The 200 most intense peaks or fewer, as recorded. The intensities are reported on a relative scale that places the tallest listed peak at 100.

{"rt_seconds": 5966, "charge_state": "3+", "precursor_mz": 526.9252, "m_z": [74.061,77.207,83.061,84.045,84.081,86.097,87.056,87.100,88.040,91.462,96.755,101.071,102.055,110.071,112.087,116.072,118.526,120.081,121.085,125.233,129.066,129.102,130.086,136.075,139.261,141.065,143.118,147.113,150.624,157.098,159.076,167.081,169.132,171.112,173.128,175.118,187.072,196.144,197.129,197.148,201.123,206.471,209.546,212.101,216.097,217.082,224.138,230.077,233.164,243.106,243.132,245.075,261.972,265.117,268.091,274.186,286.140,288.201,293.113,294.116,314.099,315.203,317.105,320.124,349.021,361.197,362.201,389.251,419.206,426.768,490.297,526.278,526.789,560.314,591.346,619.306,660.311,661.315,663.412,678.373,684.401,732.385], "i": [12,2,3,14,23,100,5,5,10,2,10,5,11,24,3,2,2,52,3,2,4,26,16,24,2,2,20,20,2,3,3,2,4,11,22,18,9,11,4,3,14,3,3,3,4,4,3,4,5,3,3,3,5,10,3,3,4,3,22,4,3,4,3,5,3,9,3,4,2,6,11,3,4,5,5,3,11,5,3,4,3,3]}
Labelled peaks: 175.12 is y(1); 288.20 is y(2); 389.25 is y(3); 490.30 is y(4); 591.35 is y(5); 678.37 is y(6); 171.11 is b(2); 286.14 is b(3); 143.12 is a(2); 74.06 is imm. T; 84.05 is imm. E-18; 86.10 is imm. L/I; 87.06 is imm. N; 88.04 is imm. D; 102.06 is imm. E; 112.09 is imm. R-17; 87.10 is imm. L/I+i
Candidates:
1. VADESINDGSTTTIR	near certain
Molecular formula: C63H107N19O28
Calculated mass: 1577.7533 Da
Precursor mass error: +0.3 ppm
Matched intensity: 34%
Bond coverage: 8 of 14
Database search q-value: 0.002
Protein match: Caffeoyl-CoA O-methyltransferase (TRIADDRAFT_33765, B3SD93)
Measured neutral mass: 1577.754 Da
Order not fixed by the main ion series: V1-A2, E4-G9

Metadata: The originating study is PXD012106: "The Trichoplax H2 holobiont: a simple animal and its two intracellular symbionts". Species: Trichoplax sp. H2. Experimental condition: material: whole animals. Digested with trypsin. Acquisition details: instrument Q Exactive, fragmentation HCD.